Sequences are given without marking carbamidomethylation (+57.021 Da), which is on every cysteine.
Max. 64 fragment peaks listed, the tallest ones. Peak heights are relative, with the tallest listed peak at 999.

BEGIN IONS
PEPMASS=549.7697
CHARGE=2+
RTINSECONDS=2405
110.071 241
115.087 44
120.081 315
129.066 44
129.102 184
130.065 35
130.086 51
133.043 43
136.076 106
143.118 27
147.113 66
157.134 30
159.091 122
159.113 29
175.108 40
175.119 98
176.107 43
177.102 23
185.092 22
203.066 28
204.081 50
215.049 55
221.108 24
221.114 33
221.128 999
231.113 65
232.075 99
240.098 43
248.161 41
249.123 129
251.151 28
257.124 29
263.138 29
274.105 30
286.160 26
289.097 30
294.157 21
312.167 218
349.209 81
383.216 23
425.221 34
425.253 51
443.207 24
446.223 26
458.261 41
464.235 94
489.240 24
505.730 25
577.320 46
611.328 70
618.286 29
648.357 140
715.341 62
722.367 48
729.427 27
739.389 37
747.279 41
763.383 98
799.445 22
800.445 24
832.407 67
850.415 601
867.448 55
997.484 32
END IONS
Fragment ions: y1 +K 147.113, y2 +T 248.161, y3 +T 349.209, y4 +D 464.235, y5 +L 577.320, y6 +A 648.357, y7 +D 763.383, y8 +S 850.415, y9 +F 997.484, b2 +TF 249.123, y1-18 129.102, y1-17 130.086, y4-18 446.223, y8-18 832.407, b2-18 231.113, a2 221.128, SD internal 203.066, SDA internal 274.105, Imm-F 120.081
Candidates, best first:
- TFSDALDTTK: 99%
Mods: none
Chemical formula: C47H75N11O19
Precursor mass error: +0.7 ppm

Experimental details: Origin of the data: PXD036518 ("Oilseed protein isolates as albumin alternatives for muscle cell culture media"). Sample conditions: organism: Brassica napus; material: rapeseed protein isolate; extract: alkaline extraction, acid precipitation, soluble at pH 7.2, ultrafiltration 3 kDa. Proteolytic enzyme: trypsin. Acquired on Orbitrap Exploris 480 with HCD.